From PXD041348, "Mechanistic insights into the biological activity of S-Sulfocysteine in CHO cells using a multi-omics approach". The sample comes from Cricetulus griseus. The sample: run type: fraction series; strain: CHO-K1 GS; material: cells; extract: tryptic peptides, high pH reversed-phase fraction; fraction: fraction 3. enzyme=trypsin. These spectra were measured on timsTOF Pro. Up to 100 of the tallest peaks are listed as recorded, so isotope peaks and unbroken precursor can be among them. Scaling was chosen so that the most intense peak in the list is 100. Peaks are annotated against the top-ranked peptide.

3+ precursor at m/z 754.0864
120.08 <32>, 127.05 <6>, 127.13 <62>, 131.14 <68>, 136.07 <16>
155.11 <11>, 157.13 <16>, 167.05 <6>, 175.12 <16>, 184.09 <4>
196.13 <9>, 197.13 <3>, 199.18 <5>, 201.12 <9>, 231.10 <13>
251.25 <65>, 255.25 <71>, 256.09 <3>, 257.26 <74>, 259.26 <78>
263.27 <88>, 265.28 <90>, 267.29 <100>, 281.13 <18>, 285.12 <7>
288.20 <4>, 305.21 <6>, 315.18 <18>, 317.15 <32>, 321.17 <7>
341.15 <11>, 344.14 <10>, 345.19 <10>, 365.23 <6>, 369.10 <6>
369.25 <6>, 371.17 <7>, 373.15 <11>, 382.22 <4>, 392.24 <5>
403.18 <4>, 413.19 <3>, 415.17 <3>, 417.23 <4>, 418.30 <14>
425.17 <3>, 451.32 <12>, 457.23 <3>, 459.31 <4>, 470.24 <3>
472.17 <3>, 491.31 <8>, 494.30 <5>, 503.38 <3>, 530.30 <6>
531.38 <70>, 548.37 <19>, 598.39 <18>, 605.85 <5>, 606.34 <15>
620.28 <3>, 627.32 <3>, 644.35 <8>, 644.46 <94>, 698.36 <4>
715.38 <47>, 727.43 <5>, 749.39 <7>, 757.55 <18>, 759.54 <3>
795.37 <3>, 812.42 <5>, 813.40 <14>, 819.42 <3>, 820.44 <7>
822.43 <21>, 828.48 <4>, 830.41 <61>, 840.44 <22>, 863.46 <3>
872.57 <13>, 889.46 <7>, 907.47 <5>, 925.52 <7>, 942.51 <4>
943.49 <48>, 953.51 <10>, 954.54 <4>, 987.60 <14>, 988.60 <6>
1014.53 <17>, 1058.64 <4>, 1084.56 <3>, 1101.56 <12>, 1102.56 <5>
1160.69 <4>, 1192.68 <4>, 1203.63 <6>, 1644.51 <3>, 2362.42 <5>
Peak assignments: 175.12 -> y1 +R; 288.20 -> y2 +L; 530.30 -> y4 +NQ; 644.35 -> y5 +N; 715.38 -> y6 +A; 830.41 -> y7 +D; 943.49 -> y8 +L; 1014.53 -> y9 +A; 1101.56 -> y10 +S; 418.30 -> b1 +[TMTpro]-L; 531.38 -> b2 +L; 644.46 -> b3 +I; 757.55 -> b4 +L; 872.57 -> b5 +D; 987.60 -> b6 +D; 1058.64 -> b7 +A; 627.32 -> y5-17; 698.36 -> y6-17; 813.40 -> y7-17; 1084.56 -> y10-17; 503.38 -> a2; 344.14 -> internal LDD; 305.21 -> tag ion; 127.13 -> reporter ion; 131.14 -> reporter ion; 988.60 -> b6+i; 1102.56 -> y10+i
Rank 1: [TMTpro]-LLILDDATSALDANNQLR
Confidence: high, 99%
Formula: C91[13C]7H167N25[15N]2O33
Error: -0.9 ppm
Cleavages seen: 16 of 17
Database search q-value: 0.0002
Protein's organism: Cricetulus griseus
Order not fixed by the main ion series: N15-Q16